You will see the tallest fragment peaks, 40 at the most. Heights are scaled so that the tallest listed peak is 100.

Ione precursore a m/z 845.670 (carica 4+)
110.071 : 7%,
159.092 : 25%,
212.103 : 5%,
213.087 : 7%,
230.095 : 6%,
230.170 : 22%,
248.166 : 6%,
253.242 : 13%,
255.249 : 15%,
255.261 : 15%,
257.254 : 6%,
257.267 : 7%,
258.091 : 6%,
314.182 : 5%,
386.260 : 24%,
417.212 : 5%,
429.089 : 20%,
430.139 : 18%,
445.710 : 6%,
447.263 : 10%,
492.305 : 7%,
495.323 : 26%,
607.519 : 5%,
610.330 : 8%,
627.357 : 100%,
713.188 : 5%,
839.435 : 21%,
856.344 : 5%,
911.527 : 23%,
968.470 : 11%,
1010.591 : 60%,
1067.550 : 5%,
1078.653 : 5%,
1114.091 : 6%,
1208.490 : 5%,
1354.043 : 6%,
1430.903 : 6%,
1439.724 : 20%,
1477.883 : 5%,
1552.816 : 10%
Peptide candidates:
- HK[TMT6plex]PFTAVPC[Carbamidomethyl]GDLTETWNEVEPDPNQLR: 0.90
Mods: a TMT 6/10/11-plex tag on K2 and carbamidomethylation on C9
Molecular formula: C146[13C]4H228N39[15N]O47S
Theoretical neutral mass: 3378.6506 Da
Share of listed intensity explained: 72%
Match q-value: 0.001
Order not shown by the fragments: H1-K2, P3-A6, P8-D11, T13-E18, P21-D22, P23-R27
Peaks accounted for: 627.357 (y5), 1010.591 (b7), 495.323 (b2), 159.092 (imm. W), 911.527 (b6), 230.170 (intact tag), 839.435 (y7), 1439.724 (b11), 430.139 (int PC[Carbamidomethyl]GD), 968.470 (y8), 447.263 (b6-18^2), 1552.816 (b12), 610.330 (y5-17), 110.071 (imm. H), 213.087 (int PD), 258.091 (int PC[Carbamidomethyl]), 248.166 (b2^2), 230.095 (int PC[Carbamidomethyl]-28), 212.103 (int PN), 1067.550 (y9), 417.212 (int PFTA), 314.182 (y5^2)

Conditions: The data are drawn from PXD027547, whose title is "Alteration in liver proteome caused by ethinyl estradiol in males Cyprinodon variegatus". Sample from Cyprinodon variegatus. The proteins were cleaved with trypsin. Data were collected on LTQ Orbitrap Elite.